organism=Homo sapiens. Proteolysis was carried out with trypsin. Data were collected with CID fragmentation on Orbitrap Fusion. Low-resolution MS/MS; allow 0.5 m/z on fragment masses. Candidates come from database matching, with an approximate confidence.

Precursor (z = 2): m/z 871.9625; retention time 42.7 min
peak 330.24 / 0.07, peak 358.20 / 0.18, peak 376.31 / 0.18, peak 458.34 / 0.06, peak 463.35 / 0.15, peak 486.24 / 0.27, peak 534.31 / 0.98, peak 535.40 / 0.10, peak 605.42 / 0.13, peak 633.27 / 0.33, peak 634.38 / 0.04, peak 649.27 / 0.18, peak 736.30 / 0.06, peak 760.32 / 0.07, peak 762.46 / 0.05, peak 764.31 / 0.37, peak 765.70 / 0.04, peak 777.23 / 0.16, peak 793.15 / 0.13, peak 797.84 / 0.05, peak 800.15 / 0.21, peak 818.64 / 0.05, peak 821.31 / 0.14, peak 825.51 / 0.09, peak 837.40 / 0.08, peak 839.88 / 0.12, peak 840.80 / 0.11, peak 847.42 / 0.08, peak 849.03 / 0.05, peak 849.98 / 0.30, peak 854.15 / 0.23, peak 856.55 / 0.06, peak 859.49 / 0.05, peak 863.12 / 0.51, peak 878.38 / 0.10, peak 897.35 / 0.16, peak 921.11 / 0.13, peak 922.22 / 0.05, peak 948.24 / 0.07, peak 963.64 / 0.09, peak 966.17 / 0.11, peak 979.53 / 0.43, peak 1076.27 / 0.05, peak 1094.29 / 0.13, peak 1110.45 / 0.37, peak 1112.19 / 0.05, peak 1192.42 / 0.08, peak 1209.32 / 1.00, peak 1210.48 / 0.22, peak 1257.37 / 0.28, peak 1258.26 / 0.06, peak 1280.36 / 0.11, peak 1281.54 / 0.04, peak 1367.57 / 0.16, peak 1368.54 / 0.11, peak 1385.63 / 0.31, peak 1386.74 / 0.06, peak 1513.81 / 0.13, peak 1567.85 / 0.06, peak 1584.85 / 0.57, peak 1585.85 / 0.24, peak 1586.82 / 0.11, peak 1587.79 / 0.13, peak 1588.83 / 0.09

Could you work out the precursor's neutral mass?
1741.910 Da, where the mass equals 2 times (m/z − 1.00728).

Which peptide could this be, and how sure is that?
1) [TMT6plex]-QQFMTTQDASK[TMT6plex]	confident, 99%

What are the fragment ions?
* 330.24 = a1
* 358.20 = b1
* 376.31 = y1
* 458.34 = a2
* 463.35 = y2
* 486.24 = b2
* 534.31 = y3
* 535.40 = y3 isotope
* 605.42 = a3
* 633.27 = b3
* 634.38 = b3 isotope
* 649.27 = y4
* 736.30 = a4
* 760.32 = y5-NH3
* 764.31 = b4
* 777.23 = y5
* 837.40 = a5
* 847.42 = b5-H2O
* 863.12 = prec-H2O++
* 878.38 = y6
* 979.53 = y7
* 1110.45 = y8
* 1192.42 = b8-NH3
* 1209.32 = b8
* 1210.48 = b8 isotope
* 1367.57 = b10
* 1385.63 = y10
* 1386.74 = y10 isotope

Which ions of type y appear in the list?
y1, y2, y3, y4, y5, y6, y7, y8 and y10.